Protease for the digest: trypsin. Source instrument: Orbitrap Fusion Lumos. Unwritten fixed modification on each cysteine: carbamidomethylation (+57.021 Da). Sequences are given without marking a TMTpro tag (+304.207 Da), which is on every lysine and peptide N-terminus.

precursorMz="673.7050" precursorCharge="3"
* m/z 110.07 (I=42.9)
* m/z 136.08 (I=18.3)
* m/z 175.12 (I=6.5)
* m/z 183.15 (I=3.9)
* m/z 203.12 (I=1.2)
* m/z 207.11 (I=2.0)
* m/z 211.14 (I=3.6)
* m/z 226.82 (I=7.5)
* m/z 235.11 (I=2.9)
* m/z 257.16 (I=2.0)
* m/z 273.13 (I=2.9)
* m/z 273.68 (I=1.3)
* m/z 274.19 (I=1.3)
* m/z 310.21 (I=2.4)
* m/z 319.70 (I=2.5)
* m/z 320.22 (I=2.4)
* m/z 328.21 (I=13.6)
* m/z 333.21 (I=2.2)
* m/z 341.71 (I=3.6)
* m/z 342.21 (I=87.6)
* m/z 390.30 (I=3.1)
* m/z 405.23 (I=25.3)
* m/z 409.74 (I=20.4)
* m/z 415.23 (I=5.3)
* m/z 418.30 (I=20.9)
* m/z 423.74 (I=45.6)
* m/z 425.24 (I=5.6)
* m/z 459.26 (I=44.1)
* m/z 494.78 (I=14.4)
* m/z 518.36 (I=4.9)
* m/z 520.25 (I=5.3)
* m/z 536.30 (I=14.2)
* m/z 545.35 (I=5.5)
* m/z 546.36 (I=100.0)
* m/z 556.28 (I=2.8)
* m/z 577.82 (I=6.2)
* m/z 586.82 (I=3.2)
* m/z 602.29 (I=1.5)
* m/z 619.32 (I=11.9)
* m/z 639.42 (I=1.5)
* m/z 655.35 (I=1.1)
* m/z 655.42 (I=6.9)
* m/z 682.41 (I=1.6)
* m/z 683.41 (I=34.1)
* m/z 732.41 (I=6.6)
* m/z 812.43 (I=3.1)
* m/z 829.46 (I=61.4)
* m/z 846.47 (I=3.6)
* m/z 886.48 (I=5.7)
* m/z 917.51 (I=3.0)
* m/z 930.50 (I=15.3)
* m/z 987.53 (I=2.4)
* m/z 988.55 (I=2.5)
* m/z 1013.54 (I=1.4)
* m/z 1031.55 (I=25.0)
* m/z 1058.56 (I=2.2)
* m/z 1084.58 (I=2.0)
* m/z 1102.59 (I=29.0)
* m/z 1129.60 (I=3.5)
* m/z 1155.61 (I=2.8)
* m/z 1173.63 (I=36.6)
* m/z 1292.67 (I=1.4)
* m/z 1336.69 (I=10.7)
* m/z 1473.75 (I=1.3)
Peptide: LQHYAATTPIVDMVR
Match confidence: confident, 99%
Also possible: none found
Modifications: only the fixed ones | Formula: C84[13C]7H148N22[15N]2O25S | Calculated mass: 2018.0944 Da | Backbone bonds with an ion: 14 of 14 | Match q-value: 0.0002 | Neutral mass: 2018.093 Da | Residues whose order the peaks leave open: none
Assigned peaks:
y1 175.12
y2 274.19
y3 405.23
y4 520.25
y5 619.32
y6 732.41
y7 829.46
y7++ 415.23
y8 930.50
y9 1031.55
y10 1102.59
y11 1173.63
y12 1336.69
y13 1473.75
b1 418.30
b2 546.36
b3 683.41
b3++ 342.21
b4 846.47
b4++ 423.74
b5 917.51
b5++ 459.26
b6 988.55
b6++ 494.78
y2-NH3 257.16
y5-NH3 602.29
y7-NH3 812.43
y9-H2O 1013.54
y10-H2O 1084.58
y11-H2O 1155.61
b3-H2O++ 333.21
b7-H2O++ 536.30
b8-H2O++ 586.82
a1 390.30
a2 518.36
a3 655.42
internal-PI-CO 183.15
internal-YA-CO 207.11
internal-PI 211.14
internal-YA 235.11
internal-PIV 310.21
internal-PIVD 425.24
internal-PIVDM 556.28
internal-PIVDMV 655.35
immonium H 110.07
immonium Y 136.08